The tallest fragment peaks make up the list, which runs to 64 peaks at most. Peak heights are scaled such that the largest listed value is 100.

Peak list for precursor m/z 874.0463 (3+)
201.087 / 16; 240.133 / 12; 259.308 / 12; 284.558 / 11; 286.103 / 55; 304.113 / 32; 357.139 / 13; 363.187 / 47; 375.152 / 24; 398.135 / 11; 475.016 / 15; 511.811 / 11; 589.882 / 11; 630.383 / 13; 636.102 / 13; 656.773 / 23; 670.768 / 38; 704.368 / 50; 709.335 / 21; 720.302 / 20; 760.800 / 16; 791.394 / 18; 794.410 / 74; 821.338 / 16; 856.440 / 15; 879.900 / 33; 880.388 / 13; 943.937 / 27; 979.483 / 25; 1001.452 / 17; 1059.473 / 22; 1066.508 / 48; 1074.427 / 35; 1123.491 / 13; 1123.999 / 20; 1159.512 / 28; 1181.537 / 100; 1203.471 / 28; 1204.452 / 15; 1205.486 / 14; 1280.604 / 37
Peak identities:
y3 363.187
y6 704.368
y7 791.394
y9 979.483
y10 1066.508
y11 1181.537
y12 1280.604
y13^2 709.335
y16^2 879.900
y17^2 943.937
y18^2 1001.452
y20^2 1123.491
b3 304.113
b4 375.152
b10 1074.427
b11 1203.471
b12^2 670.768
b13^2 720.302
b15^2 821.338
b3-H2O 286.103
b4-H2O 357.139
internal-EA 201.087
y20^2 iso1 1123.999
What it could be:
* SSEAEDDKPDEHVDSSTSPMLSEK (very high)
Modifications: none
Monoisotopic mass: 2619.1130 Da
Intensity explained: 69%
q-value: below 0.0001
Measured neutral mass: 2619.117 Da

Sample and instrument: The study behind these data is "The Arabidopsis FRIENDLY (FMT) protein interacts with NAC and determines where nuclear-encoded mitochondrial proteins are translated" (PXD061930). Sample origin: Arabidopsis thaliana. Experimental condition: material: seedlings; time: 8 days growth, 6 h biotin labelling; medium: liquid medium; extract: streptavidin-purified biotinylated proteins, on-bead trypsin digest. Digest: trypsin. Instrument for these spectra: Q Exactive Plus.